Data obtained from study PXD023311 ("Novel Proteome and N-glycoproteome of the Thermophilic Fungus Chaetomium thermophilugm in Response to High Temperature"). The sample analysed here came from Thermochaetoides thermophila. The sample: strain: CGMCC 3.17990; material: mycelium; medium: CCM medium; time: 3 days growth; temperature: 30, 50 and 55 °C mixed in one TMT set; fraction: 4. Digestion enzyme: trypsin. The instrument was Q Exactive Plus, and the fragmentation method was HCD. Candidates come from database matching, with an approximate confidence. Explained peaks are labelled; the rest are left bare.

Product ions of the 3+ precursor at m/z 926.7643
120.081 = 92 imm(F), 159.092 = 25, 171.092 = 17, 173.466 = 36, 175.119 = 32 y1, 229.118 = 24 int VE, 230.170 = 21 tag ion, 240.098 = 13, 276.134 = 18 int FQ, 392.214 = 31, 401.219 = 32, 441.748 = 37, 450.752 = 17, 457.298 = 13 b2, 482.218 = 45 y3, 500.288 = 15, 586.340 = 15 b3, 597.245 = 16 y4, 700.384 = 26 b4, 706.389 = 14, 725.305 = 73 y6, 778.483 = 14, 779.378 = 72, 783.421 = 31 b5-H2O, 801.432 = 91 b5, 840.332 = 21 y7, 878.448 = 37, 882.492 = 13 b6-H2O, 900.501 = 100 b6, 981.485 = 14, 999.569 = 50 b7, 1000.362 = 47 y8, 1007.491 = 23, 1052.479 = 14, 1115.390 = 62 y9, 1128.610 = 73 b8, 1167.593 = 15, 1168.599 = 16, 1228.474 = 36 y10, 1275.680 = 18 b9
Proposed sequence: [TMT6plex]-VQENTVVEFFQLDC[Carbamidomethyl]DGADC[Carbamidomethyl]FR
Reliability: 99%
Mods: a TMT 6/10/11-plex tag on the N-terminus, carbamidomethylation on C14 and carbamidomethylation on C19; Monoisotopic mass: 2777.2628 Da; Precursor error: +3.0 ppm; Share of listed intensity explained: 67%; Bond coverage: 16 of 20; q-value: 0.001; Protein match: Carboxylic ester hydrolase (CTHT_0019650, G0S349); Protein positions: 284-304; Protein's organism: Chaetomium thermophilum; Measured neutral mass: 2777.271 Da; Residues the ladder does not order: V1-Q2, F10-Q11, G16-A17, C19-F20